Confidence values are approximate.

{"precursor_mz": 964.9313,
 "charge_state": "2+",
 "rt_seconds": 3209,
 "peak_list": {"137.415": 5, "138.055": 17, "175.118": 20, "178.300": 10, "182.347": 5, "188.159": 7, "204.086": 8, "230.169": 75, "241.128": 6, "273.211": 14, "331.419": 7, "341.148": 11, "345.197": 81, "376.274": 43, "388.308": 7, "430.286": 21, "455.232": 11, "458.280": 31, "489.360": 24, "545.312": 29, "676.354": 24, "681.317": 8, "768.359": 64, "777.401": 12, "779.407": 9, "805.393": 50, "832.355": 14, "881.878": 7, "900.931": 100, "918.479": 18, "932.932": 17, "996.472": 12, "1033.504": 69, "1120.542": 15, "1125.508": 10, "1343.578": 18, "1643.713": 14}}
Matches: {"(tmt)-DISMEIDSPENM(ox)M(ox)R": 0.99}
Chemical formula: C74[13C]4H130N19[15N]O30S3; Calculated mass: 1927.8528 Da; Mass error: -2.5 ppm; Intensity explained: 55%; Cleavages seen: 9 of 13; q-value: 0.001; Observed mass: 1927.848 Da; Stretches of unproven order: P9-M13
Peak annotations: y1 (175.118), b1 (345.197), b2 (458.280), b3 (545.312), b4 (676.354), b5 (805.393), b6 (918.479), b7 (1033.504), b8 (1120.542), y7-CH4SO (832.355), a2 (430.286), a5 (777.401), prec-CH4SO++ (932.932), internal PEN (341.148), intact tag (230.169)

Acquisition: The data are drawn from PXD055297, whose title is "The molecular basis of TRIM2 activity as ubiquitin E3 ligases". The study covers Homo sapiens and Mus musculus. Sample details: method: TMT isobaric labelling, high pH reversed-phase fractionation, nanoLC-MS/MS DDA; fraction: fraction 7. Protease: trypsin. Spectra were acquired by HCD fragmentation.